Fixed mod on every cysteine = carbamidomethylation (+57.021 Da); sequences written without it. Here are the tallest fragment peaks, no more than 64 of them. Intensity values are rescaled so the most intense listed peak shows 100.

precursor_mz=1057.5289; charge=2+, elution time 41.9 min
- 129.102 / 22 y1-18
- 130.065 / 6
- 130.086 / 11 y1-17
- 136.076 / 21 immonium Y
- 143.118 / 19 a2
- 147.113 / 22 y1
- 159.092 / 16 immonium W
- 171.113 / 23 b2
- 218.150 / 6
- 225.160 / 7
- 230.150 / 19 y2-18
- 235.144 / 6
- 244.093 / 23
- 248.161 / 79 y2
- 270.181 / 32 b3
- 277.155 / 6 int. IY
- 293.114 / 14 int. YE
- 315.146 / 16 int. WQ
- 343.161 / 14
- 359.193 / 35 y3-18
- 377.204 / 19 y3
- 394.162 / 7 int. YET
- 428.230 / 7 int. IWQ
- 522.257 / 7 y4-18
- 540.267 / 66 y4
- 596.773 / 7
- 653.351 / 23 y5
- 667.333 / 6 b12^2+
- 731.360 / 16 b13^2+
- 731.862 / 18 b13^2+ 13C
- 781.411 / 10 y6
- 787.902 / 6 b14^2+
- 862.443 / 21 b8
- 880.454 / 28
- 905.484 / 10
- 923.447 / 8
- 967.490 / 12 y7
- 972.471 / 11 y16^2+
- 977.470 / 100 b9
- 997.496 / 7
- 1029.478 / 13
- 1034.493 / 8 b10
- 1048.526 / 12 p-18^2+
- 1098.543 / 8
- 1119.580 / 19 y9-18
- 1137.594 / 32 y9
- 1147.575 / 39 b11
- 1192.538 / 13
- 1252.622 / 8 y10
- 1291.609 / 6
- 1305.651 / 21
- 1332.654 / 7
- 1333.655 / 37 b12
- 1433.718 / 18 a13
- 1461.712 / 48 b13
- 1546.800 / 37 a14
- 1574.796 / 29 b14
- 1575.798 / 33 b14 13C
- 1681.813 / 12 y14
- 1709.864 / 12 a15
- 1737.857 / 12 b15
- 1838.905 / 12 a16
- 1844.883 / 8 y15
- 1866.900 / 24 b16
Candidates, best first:
  GIVYGSERN[+0.9840]GIWQIYETK (confidence 0.99)
Molecular formula: C96H144N24O30 | Calculated monoisotopic mass: 2113.0480 Da | Precursor mass error: -2.3 ppm | Explained intensity: 85% | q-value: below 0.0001 | Residues whose order the peaks leave open: G1-I2, G5-R8

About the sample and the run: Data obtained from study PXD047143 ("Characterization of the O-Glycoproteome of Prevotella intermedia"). The sample was taken from Prevotella intermedia ATCC 25611 = DSM 20706. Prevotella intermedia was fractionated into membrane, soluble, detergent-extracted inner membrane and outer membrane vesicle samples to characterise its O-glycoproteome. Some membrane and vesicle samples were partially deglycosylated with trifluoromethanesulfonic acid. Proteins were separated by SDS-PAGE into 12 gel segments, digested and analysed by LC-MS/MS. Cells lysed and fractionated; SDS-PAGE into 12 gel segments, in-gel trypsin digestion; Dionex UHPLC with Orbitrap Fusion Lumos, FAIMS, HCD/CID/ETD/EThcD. Sample details: strain: ATCC 25611. The protease used was trypsin. Run on Orbitrap Fusion Lumos.